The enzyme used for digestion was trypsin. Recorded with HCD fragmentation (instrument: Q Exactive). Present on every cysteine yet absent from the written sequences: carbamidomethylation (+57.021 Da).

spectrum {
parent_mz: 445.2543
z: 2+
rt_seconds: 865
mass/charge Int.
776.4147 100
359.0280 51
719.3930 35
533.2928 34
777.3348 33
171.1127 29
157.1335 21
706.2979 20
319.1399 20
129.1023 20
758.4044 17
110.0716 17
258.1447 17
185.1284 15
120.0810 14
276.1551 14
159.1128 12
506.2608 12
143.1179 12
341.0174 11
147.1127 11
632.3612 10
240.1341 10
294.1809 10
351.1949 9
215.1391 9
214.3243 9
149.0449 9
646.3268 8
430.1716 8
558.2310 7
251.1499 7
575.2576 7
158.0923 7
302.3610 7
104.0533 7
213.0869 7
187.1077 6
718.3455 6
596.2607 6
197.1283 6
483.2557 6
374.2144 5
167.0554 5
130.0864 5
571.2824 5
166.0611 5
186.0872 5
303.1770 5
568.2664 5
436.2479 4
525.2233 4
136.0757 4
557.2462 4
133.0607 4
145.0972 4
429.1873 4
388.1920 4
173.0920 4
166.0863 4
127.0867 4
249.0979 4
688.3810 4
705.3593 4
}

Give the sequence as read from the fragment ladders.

Given a precursor m/z of 445.2543 and a charge of 2+, the neutral mass equals 888.494 Da.

The y series goes from the C-terminus, and its starting value is water plus a proton (19.018):
y1 147.1127: +128.0949 = K
y2 276.1551: +129.0424 = E
y? 533.2928: +257.1377 = perhaps E + K, or R + T (order unknown)
y? 632.3612: +99.0684 = V
y? 719.3930: +87.0318 = S
y? 776.4147: +57.0217 = G
Difference between MH+ and the last y ion: 113.09 = L/I

Starting from a proton (1.007), the b series reads from the N-terminus:
b2 171.1127: +170.1054 = perhaps A + V, or G + L/I (order unknown)
b3 258.1447: +87.0320 = S

Combined: LGSV{257.1377}EK. These steps give only the mass of each gap. Leu and Ile weigh the same, so both are written L.

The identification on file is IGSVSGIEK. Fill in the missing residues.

SGI accounts for the 257.1377 gap (calc. 257.138).
Whole peptide: calculated 888.492 Da, measured 888.494.

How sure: 99%
Peak assignments: {"y1-18": 129.1023, "y1-17": 130.0864, "a2": 143.1179, "y1": 147.1127, "internal-SV-28": 159.1128, "b2": 171.1127, "internal-SV": 187.1077, "b3-18": 240.1341, "b3": 258.1447, "y2": 276.1551, "y7-18^2": 351.1949, "prec-18^2": 436.2479, "b6-18": 483.2557, "y5": 533.2928, "y6": 632.3612, "y7": 719.3930, "y8-18": 758.4044, "y8": 776.4147}